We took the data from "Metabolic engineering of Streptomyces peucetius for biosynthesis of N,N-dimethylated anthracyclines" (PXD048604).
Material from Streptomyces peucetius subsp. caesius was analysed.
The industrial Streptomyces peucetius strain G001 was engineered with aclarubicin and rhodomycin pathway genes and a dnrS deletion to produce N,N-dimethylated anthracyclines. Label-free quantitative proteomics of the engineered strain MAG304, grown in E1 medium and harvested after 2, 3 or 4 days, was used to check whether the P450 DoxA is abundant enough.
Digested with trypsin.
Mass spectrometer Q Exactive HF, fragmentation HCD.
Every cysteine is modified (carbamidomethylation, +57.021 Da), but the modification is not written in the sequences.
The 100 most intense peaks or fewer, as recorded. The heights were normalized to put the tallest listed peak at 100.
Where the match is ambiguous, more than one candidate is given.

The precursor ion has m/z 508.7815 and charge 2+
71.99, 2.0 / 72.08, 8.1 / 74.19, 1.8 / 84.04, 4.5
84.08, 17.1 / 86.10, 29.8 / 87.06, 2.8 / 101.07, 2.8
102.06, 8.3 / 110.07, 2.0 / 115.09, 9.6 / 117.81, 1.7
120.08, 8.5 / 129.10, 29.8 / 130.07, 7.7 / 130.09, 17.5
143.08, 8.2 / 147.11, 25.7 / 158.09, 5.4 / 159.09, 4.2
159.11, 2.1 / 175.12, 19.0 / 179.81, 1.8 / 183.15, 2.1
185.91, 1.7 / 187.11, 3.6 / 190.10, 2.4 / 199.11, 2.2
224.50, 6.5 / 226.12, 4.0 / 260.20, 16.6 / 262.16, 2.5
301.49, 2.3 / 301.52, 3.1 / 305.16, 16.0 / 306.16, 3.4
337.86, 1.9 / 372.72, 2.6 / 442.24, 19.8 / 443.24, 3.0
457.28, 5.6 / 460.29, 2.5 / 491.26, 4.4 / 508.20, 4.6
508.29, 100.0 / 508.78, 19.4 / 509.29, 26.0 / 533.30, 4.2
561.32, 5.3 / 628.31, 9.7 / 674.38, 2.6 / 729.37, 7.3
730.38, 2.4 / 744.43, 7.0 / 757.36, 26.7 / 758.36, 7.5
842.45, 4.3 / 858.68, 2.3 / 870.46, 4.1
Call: RAVDWELK, probability 95%
Theoretical neutral mass: 1015.5451 Da
Error: +3.3 ppm
Explained intensity: 45%
Bonds covered: 3 of 7
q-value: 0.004
Neutral mass: 1015.548 Da
Residues whose order the peaks leave open: R1-D4, W5-E6
Fragment annotation: 72.08 is imm V | 84.04 is imm E-H2O | 84.08 is imm K-NH3 | 86.10 is imm L/I | 102.06 is imm E | 129.10 is y1-H2O | 130.09 is y1-NH3 | 147.11 is y1 | 159.09 is imm W | 260.20 is y2 | 442.24 is b4 | 443.24 is b4+i | 508.78 is precursor^2 | 729.37 is a6 | 730.38 is a6+i | 757.36 is b6 | 758.36 is b6+i | 842.45 is y7-H2O